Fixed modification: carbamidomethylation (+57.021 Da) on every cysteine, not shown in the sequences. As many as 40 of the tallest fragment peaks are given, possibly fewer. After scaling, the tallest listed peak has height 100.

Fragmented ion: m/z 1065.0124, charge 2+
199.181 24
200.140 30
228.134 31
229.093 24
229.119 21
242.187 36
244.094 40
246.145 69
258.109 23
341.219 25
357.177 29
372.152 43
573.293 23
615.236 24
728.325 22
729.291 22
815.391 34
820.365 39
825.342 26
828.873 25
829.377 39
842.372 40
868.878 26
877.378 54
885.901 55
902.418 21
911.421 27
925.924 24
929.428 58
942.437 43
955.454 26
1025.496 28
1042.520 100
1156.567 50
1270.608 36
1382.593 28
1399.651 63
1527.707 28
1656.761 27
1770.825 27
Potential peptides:
1. LKSEDQNNINNEQENILN: 99%
Mods: none; Chemical formula: C86H141N27O36; Monoisotopic mass: 2128.0033 Da; Precursor error: +3.3 ppm; Matched intensity: 78%; Bond coverage: 12 of 17; Measured neutral mass: 2128.010 Da; Peptide ends: one end was not made by the enzyme; Residues whose order the peaks leave open: L1-K2, S3-D5, Q6-N7, L17-N18
Fragment annotation:
199.181 24 ?
200.140 30 ?
228.134 31 y2-H2O
229.093 24 int. NN
229.119 21 y2-NH3
242.187 36 b2
244.094 40 int. DQ
246.145 69 y2
258.109 23 int. EQ
341.219 25 y3-H2O
357.177 29 int. ENI
372.152 43 int. NEQ
573.293 23 b5
615.236 24 ?
728.325 22 ?
729.291 22 ?
815.391 34 b7
820.365 39 b14-NH3²⁺
825.342 26 ?
828.873 25 b14²⁺
829.377 39 b14²⁺ isotope
842.372 40 ?
868.878 26 ?
877.378 54 b15-NH3²⁺
885.901 55 b15²⁺
902.418 21 ?
911.421 27 b8-H2O
925.924 24 ?
929.428 58 b8
942.437 43 b16²⁺
955.454 26 y8-H2O
1025.496 28 b9-NH3
1042.520 100 b9
1156.567 50 b10
1270.608 36 b11
1382.593 28 ?
1399.651 63 b12
1527.707 28 b13
1656.761 27 b14
1770.825 27 ?

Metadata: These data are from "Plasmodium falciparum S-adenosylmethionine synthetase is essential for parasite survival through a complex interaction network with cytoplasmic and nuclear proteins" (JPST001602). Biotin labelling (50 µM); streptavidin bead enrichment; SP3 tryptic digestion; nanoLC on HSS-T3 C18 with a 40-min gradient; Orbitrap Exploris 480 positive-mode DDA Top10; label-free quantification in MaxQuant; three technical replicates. Recorded for this sample: organism: Plasmodium falciparum; strain: NF54; extract: streptavidin pull-down of biotinylated proteins; method: nanoLC-MS/MS Orbitrap Exploris 480 DDA positive mode. Peptides were produced with trypsin as the protease. Fragmentation by HCD.